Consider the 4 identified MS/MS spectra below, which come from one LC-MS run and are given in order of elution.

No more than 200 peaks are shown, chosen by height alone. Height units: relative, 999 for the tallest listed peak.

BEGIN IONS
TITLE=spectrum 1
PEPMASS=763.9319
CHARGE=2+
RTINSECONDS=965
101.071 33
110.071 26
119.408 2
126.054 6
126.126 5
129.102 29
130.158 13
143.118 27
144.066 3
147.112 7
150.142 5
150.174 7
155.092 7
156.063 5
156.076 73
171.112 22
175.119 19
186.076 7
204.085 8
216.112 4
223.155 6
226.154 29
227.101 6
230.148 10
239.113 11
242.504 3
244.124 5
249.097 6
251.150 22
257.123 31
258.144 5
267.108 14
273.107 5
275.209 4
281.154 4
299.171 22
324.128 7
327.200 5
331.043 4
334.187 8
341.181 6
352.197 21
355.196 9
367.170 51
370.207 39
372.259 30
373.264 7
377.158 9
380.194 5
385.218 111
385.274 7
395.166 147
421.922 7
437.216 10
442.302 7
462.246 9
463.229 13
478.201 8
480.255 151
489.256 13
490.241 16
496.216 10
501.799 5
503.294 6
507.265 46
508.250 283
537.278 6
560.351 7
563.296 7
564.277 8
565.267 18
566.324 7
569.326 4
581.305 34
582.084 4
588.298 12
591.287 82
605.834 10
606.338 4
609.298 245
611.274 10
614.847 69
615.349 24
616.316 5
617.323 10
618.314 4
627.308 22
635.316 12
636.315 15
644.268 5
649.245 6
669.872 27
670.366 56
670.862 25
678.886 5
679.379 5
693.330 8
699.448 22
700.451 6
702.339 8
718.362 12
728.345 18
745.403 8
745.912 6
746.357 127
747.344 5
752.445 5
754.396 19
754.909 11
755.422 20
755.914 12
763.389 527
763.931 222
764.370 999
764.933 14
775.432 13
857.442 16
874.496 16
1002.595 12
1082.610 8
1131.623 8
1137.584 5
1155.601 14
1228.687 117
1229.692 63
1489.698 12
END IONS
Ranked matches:
  GIQPEKVNTSTPKK (very high, 99%)
Theoretical neutral mass: 1525.8464 Da
Source protein: Protein FAM210B, mitochondrial-like (LOC103517254, A0A1S3DGG3)
Protein positions: 158-171
Assignments: Imm-Q 101.071; y1-H2O 129.102; a2 143.118; y1 147.112; b2 171.112; y2 275.209; b3 299.171; int. TPK 327.200; int. PEK 355.196; y3 372.259; y3+i 373.264; y9^2 501.799; y10^2 566.324; y11-H2O^2 605.834; y11-H2O^2+i 606.338; y11^2 614.847; y11^2+i 615.349; b12-NH3^2 618.314; y12-H2O^2 669.872; y12-NH3^2 670.366; y12-NH3^2+i 670.862; y12^2 678.886; p-NH3^2 755.422; p^2 763.931; y7 775.432; y8 874.496; y9 1002.595; y10 1131.623; b11-H2O 1137.584; b11 1155.601; y11 1228.687; y11+i 1229.692

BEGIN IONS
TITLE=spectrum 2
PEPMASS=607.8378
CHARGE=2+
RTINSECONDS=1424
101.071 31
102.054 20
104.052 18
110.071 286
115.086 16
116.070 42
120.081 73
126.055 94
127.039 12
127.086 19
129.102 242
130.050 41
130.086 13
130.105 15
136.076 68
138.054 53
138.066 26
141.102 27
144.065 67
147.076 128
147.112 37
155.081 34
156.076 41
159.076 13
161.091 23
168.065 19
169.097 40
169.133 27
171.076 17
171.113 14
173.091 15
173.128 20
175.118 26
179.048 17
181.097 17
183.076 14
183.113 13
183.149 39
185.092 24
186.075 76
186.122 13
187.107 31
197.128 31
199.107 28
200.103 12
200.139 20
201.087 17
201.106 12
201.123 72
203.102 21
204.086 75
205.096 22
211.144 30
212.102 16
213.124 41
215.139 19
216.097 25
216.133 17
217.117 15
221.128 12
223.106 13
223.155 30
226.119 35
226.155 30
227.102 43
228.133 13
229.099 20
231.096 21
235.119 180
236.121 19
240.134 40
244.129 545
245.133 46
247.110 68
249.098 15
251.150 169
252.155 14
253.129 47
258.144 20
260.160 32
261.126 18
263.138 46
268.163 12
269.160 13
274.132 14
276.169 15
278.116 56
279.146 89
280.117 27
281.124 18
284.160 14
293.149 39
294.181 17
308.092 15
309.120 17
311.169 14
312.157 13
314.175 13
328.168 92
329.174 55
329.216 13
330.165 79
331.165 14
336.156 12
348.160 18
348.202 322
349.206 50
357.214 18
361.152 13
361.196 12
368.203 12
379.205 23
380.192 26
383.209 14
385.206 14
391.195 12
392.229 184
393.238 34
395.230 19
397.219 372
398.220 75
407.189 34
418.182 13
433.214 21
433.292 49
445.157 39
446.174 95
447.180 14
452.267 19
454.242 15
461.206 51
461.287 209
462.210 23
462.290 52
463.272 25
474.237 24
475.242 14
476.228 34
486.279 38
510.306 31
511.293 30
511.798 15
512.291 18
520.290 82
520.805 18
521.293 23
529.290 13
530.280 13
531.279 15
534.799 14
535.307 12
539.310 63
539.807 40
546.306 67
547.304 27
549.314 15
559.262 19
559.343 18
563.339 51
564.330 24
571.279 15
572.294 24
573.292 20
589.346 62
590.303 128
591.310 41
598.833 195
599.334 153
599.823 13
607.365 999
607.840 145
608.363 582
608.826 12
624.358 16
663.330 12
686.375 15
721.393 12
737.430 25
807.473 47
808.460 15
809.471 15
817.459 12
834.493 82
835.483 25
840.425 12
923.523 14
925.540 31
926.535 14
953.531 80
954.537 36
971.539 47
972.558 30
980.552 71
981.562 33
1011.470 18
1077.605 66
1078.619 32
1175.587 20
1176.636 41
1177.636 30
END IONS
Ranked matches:
  HPGNGKIGPLPQ (high, 90%)
Theoretical neutral mass: 1213.6568 Da
Source protein: Vegetative cell wall protein gp1-like (LOC103514248, A0A1S3D9P3)
Protein positions: 117-128
Assignments: Imm-Q 101.071; Imm-H 110.071; y1-NH3 130.050; y1 147.076; y2-H2O 226.119; y2-NH3 227.102; b2 235.119; b2+i 236.121; y2 244.129; y2+i 245.133; int. IGP 268.163; b3-H2O 274.132; y3 357.214; b5-NH3 446.174; b5-NH3+i 447.180; int. PGNGK 454.242; b10^2 486.279; y5 511.293; y5+i 512.291; b11^2 534.799; y11^2 539.310; y11^2+i 539.807; p-H2O^2 598.833; p-H2O^2+i 599.334; p^2 607.840; b7-H2O 686.375; y9 923.523; b10-H2O 953.531; b10-H2O+i 954.537; b10 971.539; y10 980.552; y10+i 981.562; y11 1077.605

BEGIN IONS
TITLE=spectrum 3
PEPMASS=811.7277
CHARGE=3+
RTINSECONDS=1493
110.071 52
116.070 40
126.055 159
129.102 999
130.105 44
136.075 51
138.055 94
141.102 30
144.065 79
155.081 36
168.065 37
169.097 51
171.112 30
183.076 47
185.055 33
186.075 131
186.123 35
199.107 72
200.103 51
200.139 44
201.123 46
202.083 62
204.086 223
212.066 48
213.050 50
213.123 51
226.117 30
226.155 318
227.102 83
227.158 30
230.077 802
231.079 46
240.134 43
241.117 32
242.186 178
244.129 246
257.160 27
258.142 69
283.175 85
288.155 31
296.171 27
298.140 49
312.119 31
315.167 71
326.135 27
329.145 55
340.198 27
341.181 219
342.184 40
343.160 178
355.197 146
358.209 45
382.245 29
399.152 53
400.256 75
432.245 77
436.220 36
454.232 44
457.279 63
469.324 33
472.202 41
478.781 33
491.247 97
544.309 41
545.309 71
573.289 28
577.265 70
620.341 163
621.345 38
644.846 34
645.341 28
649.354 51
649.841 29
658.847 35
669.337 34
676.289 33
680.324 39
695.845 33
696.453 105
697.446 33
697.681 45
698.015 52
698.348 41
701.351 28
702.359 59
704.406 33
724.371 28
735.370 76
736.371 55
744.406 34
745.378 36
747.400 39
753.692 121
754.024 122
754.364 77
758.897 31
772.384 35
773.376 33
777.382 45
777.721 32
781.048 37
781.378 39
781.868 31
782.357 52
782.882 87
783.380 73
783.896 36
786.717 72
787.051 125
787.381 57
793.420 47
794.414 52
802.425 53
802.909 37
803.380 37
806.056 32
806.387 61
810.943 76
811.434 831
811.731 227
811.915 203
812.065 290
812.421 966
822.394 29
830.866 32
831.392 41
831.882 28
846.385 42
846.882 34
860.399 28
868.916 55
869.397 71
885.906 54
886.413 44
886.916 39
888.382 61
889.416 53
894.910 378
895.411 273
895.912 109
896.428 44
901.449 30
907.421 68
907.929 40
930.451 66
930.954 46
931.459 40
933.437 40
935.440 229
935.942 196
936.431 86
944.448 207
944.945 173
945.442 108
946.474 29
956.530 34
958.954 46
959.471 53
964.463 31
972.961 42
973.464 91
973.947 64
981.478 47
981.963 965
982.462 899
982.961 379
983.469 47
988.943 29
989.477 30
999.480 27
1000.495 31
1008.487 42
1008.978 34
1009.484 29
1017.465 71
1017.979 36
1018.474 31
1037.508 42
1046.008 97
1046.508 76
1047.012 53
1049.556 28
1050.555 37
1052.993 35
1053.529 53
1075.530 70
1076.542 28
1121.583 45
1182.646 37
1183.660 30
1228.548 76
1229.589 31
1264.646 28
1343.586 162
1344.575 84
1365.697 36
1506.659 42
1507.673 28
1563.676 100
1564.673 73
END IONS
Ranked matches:
  DNLKPEGDFEGRPKDDYGPKVG (very high, 99%)
Theoretical neutral mass: 2432.1608 Da
Assignments: Imm-Y 136.075; a2 202.083; b2-H2O 212.066; b2-NH3 213.050; b2 230.077; b2+i 231.079; int. GPK 283.175; a3 315.167; b3-NH3 326.135; int. PKD 341.181; int. PKD+i 342.184; b3 343.160; int. KPE 355.197; y4-H2O 382.245; int. PEGD 399.152; y4 400.256; b4-NH3 454.232; y5 457.279; y6 620.341; y6+i 621.345; y12^2 644.846; int. PKDDYG 676.289; b6-NH3 680.324; y19^3 697.681; y19^3+i 698.015; y19^3+2i 698.348; y7 735.370; y7+i 736.371; y14^2 782.882; y14^2+i 783.380; p-NH3^3 806.056; p-NH3^3+i 806.387; p^3 811.731; p^3+i 812.065; y15-H2O^2 831.392; y15-NH3^2 831.882; y16-NH3^2 860.399; y16^2 868.916; b8 869.397; b16^2 907.421; b16^2+i 907.929; y17^2 933.437; y18-H2O^2 972.961; y18-NH3^2 973.464; y18^2 981.963; y18^2+i 982.462; y18^2+2i 982.961; y18^2+3i 983.469; b17^2 988.943; b18^2 1017.465; y19-NH3^2 1037.508; y19^2 1046.008; y19^2+i 1046.508; y19^2+2i 1047.012; y10 1075.530; y10+i 1076.542

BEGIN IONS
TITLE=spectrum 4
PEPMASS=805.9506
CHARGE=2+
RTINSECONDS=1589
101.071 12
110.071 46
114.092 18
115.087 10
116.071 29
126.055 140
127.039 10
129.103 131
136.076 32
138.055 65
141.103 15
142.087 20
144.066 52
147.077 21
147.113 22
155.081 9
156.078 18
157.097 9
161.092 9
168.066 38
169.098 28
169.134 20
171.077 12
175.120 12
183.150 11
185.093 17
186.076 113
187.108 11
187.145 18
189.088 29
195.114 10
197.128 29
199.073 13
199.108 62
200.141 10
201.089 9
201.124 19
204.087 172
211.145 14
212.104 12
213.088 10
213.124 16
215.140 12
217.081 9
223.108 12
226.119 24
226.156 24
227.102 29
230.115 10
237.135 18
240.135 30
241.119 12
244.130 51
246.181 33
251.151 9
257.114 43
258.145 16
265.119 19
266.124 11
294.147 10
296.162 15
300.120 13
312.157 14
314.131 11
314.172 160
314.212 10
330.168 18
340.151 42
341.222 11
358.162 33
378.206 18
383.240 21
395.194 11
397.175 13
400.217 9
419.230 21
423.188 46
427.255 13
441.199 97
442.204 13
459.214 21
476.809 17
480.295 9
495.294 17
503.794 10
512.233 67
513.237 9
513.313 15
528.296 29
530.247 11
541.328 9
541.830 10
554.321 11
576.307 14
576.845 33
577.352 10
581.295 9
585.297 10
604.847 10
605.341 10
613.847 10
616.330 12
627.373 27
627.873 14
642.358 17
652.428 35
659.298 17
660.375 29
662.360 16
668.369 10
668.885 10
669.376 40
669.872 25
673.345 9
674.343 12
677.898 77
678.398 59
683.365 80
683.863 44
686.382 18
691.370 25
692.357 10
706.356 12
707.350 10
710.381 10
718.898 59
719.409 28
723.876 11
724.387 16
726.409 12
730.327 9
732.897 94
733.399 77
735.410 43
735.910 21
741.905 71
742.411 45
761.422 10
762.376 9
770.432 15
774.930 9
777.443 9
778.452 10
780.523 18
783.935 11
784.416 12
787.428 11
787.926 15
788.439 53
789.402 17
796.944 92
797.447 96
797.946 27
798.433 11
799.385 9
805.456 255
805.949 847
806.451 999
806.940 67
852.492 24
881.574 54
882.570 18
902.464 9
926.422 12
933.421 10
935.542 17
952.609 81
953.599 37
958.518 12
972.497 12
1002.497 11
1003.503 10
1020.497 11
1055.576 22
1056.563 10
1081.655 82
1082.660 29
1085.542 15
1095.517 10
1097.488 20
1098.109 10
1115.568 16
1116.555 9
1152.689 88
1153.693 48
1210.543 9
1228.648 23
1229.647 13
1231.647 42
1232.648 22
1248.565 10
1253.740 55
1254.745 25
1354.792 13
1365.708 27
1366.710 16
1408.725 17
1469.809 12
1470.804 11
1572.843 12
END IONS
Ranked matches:
  (+42.01)-VDTTAEATKRLHVK (very high, 99%)
Theoretical neutral mass: 1609.8788 Da
Source protein: Sorting nexin-3 (LOC103514182, A0A1S3D9U8)
Protein positions: 2-15
Assignments: Imm-H 110.071; a1 114.092; y1-H2O 129.103; b1 142.087; y1 147.113; int. DT-CO 189.088; int. DT-H2O 199.073; int. AE 201.089; int. DT 217.081; int. HV 237.135; y2 246.181; int. LH 251.151; b2 257.114; a3 330.168; b3-H2O 340.151; b3 358.162; y3 383.240; b4-H2O 441.199; b4-H2O+i 442.204; b4 459.214; y8^2 476.809; b5-H2O 512.233; b5-H2O+i 513.237; b5 530.247; y9^2 541.328; y9^2+i 541.830; y10^2 576.845; y10^2+i 577.352; y11^2 627.373; y11^2+i 627.873; y5 652.428; b6 659.298; y12-H2O^2 668.885; y12-NH3^2 669.376; y12-NH3^2+i 669.872; y12^2 677.898; y12^2+i 678.398; b12^2 683.365; b12^2+i 683.863; b13-NH3^2 724.387; y13-H2O^2 726.409; b7 730.327; b13^2 732.897; b13^2+i 733.399; y13^2 735.410; y13^2+i 735.910; y6 780.523; p-H2O^2 796.944; p-H2O^2+i 797.447; p-H2O^2+2i 797.946; p^2 805.949; p^2+i 806.451; y7 881.574; y7+i 882.570; y8 952.609; y9 1081.655; y9+i 1082.660; b10 1115.568; y10 1152.689; y10+i 1153.693; b11 1228.648; b11+i 1229.647; y11 1253.740; y11+i 1254.745; y12 1354.792; b12 1365.708; b12+i 1366.710; y13 1469.809; y13+i 1470.804

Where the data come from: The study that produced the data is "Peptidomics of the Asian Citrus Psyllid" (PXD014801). Derived from Diaphorina citri. The peptides were analyzed without enzymatic digestion. What were the spectra measured on? Orbitrap Fusion Lumos.